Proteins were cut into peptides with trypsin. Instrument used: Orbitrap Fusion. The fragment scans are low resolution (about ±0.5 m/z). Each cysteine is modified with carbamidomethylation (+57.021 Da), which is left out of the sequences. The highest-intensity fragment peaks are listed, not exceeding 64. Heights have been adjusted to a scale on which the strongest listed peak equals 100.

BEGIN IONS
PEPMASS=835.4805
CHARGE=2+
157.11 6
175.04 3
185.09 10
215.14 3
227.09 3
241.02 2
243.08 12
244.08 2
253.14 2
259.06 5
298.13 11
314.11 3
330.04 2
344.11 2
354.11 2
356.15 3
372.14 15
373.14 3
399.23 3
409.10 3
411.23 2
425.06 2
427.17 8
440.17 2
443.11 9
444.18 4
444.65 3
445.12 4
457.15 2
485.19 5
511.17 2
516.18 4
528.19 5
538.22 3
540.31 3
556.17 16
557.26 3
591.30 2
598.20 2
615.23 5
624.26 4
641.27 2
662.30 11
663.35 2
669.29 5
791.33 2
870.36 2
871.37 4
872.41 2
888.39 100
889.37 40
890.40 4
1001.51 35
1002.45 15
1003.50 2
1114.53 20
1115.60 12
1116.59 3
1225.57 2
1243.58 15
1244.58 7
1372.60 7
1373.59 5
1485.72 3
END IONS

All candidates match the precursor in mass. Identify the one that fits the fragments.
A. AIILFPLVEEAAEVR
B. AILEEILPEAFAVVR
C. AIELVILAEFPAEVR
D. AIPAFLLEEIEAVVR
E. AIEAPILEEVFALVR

B. Matched b and y ions: 7 for A, 18 for B, 7 for C, 5 for D and 5 for E.

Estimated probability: 0.99
Labelled peaks: 175.04 [y1], 185.09 [b2], 298.13 [b3], 356.15 [y3-NH3], 373.14 [y3], 399.23 [a4], 409.10 [b4-H2O], 427.17 [b4], 444.18 [y4], 444.65 [y8^2], 528.19 [a5], 538.22 [b5-H2O], 556.17 [b5], 557.26 [b5 isotope], 591.30 [y5], 641.27 [a6], 662.30 [y6], 663.35 [y6 isotope], 669.29 [b6], 791.33 [y7], 870.36 [y8-H2O], 871.37 [y8-NH3], 872.41 [y8-NH3 isotope], 888.39 [y8], 889.37 [y8 isotope], 1001.51 [y9], 1002.45 [y9 isotope], 1114.53 [y10], 1115.60 [y10 isotope], 1225.57 [y11-H2O], 1243.58 [y11], 1244.58 [y11 isotope], 1372.60 [y12], 1373.59 [y12 isotope], 1485.72 [y13]